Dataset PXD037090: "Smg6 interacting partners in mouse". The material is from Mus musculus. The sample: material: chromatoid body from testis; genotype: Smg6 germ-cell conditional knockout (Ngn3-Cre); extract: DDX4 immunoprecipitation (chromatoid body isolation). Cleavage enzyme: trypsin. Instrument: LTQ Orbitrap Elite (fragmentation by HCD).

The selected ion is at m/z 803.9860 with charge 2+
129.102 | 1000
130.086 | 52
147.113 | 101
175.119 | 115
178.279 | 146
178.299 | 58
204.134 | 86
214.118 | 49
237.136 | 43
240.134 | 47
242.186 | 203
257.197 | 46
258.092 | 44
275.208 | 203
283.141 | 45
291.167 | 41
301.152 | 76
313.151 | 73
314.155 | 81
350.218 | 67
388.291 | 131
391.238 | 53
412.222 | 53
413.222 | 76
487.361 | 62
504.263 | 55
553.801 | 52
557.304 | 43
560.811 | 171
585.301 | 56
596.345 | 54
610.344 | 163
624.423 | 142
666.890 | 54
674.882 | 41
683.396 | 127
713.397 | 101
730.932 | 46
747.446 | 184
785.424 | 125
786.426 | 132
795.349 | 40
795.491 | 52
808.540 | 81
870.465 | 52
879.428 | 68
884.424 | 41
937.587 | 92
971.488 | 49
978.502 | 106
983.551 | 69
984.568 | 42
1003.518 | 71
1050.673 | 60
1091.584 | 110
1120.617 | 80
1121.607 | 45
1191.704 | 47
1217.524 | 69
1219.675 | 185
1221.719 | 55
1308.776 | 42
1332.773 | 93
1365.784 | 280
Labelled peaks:
y_1	147.113
y_2	275.208
y_3	388.291
y_4	487.361
y_5	624.423
y_7	808.540
y_8	937.587
y_9	1050.673
y_11	1221.719
y_12	1308.776
y_13	1365.784
y_13++	683.396
y_14++	747.446
b_2	242.186
b_6	557.304
b_9	870.465
b_10	983.551
b_11	1120.617
b_11++	560.811
b_12	1219.675
b_12++	610.344
b_13	1332.773
b_13++	666.890
b_14++	730.932
y_1-H2O	129.102
y_1-NH3	130.086
y_2-H2O	257.197
y_13-NH3++	674.882
int. HV	237.136
int. IHV	350.218
Ranking:
  LKGSGNLEAIHVIKK	99%
Modifications: none; Formula: C72H127N21O20; Monoisotopic mass: 1605.9566 Da; Precursor mass error: +0.5 ppm; Source protein: T-complex protein 1 subunit beta (Cct2, P80314); Position in protein: 190-204; Organism: Mus musculus; Neutral mass: 1605.957 Da; Residues whose order the peaks leave open: G5-N6